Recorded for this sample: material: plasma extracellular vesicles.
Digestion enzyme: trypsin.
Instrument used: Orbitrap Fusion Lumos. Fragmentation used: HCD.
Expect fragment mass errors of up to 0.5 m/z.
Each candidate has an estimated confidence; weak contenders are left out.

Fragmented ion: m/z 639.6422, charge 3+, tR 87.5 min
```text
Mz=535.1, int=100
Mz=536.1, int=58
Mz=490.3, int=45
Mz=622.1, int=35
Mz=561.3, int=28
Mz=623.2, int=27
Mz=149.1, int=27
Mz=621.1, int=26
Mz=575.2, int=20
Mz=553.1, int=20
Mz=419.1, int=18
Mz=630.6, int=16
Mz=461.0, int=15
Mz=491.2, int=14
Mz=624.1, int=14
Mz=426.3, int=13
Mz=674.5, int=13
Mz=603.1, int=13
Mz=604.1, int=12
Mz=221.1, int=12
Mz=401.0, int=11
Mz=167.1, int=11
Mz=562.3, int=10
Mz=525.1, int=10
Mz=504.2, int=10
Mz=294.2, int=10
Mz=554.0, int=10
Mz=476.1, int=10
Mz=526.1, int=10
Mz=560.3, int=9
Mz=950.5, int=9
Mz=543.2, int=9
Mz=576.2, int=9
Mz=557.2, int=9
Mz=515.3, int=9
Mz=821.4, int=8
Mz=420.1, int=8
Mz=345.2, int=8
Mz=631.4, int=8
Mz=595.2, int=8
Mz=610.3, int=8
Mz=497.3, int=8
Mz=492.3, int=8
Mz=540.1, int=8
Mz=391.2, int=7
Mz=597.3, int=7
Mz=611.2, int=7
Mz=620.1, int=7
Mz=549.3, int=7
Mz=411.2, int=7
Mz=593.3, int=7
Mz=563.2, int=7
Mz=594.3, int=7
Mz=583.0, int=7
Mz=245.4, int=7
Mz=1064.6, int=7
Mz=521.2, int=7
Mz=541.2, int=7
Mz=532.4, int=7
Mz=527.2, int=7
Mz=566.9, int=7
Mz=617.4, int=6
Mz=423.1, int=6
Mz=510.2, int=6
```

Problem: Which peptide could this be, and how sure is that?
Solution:
1) AGFSETFLNEM[+15.9949]IAPVM[+15.9949]K (99%)

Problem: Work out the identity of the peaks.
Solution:
ion	m/z
y2+	294.2
y4+	490.3
y5+	561.3
y6+	674.5
y7++	411.2
y8+	950.5
y8++	476.1
y9+	1064.6
b6+	593.3
b11++	622.1
b4-H2O+	345.2
b6-H2O+	575.2
y7+ or y14++	821.4
y4+ isotope	491.2
y5+ isotope	562.3
b6-H2O+ isotope	576.2

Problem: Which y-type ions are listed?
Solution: y2, y4, y5, y6, y7, y8 and y9.

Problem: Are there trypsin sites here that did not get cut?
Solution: No missed sites.